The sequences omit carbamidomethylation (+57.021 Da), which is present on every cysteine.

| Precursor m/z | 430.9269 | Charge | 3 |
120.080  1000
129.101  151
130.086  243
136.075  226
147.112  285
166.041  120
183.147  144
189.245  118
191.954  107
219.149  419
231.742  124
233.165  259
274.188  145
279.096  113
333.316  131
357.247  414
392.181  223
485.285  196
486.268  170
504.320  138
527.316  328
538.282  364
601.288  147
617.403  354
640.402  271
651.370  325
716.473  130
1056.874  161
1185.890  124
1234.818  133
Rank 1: KVAIDLLDYIK
Estimated confidence: 90%
Other candidates: -
Modifications: none; Elemental formula: C61H103N13O17; Error: -0.5 ppm; Backbone bonds with an ion: 4 of 10; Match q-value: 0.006; Source protein: Endocytosis protein RME-8 (rme-8, G5ED36); Position in protein: 1724-1734; Protein's organism: Caenorhabditis elegans; Order taken from the database: K1-D5, D8-I10
Peak identities:
m/z 129.101: y1-H2O
m/z 130.086: y1-NH3
m/z 136.075: imm Y
m/z 147.112: y1
m/z 392.181: internal LDY
m/z 527.316: b5
m/z 538.282: y4
m/z 640.402: b6
m/z 651.370: y5

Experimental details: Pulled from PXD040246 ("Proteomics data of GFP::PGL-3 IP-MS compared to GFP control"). This sample is of Caenorhabditis elegans origin. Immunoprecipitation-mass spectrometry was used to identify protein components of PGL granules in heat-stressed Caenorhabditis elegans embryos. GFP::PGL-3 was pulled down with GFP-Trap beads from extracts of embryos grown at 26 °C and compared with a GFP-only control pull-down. Experimental condition: material: embryos; treatment: heat stress (26 °C); extract: GFP-Trap immunoprecipitation. Peptides were generated by digestion with trypsin. MS/MS on Orbitrap Exploris 480, fragmentation by HCD.